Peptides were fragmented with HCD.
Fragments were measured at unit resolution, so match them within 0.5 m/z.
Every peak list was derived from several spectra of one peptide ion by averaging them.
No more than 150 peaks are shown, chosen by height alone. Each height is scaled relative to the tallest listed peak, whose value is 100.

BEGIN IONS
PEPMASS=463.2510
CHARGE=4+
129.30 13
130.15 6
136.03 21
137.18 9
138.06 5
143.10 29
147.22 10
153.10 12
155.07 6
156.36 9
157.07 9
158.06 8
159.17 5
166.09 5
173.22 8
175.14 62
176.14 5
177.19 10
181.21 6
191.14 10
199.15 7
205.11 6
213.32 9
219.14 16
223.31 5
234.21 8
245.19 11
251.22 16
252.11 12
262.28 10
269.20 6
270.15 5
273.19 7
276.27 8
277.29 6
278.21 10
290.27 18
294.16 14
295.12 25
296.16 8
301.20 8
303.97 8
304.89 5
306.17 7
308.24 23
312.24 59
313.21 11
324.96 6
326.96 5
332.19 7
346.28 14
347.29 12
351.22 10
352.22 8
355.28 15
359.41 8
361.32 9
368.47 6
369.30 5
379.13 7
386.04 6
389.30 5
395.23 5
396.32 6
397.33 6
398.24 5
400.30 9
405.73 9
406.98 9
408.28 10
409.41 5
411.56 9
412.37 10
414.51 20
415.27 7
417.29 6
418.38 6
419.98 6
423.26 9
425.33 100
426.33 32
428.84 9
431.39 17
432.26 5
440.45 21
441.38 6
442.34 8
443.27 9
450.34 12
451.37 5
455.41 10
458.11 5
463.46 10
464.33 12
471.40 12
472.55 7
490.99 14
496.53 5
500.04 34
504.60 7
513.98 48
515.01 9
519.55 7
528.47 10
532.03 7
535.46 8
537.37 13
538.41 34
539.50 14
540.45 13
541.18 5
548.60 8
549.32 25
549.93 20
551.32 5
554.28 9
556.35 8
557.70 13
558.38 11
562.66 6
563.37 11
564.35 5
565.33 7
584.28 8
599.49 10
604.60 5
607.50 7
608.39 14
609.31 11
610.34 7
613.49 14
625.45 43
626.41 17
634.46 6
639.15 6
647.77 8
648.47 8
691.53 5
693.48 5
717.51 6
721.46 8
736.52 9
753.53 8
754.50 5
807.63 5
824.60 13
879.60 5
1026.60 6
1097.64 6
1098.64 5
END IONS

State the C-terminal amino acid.
That is arginine (R).

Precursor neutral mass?
(m/z − 1.00728) × 4 = 1848.975 Da.

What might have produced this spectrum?
GLHYLHTGFAQSIIHR
Confidence: 99%

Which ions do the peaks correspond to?
ion	m/z
y1	175.14
y2	312.24
y3	425.33
y3++	213.32
y4	538.41
y5	625.45
y6	753.53
y7	824.60
y10++	565.33
b3	308.24
b5	584.28
b6	721.46
b6++	361.32
b8	879.60
b8++	440.45
b9	1026.60
b9++	513.98
b10	1097.64
b10++	549.32
b11++	613.49
y3-NH3	408.28
y5-NH3	608.39
b8-H2O++	431.39
a4	443.27
imm Y	136.03
y3 13C	426.33
y4 13C	539.50
y5 13C	626.41
b10 13C	1098.64